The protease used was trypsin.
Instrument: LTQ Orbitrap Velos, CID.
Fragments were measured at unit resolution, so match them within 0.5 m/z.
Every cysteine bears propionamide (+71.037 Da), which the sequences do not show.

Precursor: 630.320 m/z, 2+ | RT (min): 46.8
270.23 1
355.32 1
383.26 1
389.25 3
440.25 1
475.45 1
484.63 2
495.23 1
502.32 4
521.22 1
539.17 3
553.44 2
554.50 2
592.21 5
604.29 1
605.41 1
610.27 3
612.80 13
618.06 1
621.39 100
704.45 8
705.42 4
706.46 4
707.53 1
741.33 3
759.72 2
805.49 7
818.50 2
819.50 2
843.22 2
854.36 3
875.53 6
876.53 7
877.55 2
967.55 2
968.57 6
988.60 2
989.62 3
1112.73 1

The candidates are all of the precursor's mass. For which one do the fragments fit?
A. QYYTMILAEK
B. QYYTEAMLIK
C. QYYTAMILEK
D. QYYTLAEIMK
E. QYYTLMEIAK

C (QYYTAMILEK). Looking at matched b and y ions, we get 4 for A, 4 for B, 6 for C, 4 for D and 4 for E.

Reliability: secure, 99%
Peak annotations: {"389.25": "y3+", "502.32": "y4+", "539.17": "b4-NH3+", "610.27": "b5-NH3+", "621.39": "p-H2O++", "704.45": "y6+", "705.42": "y6+ 13C", "741.33": "b6-NH3+", "805.49": "y7+", "854.36": "b7-NH3+", "968.57": "y8+"}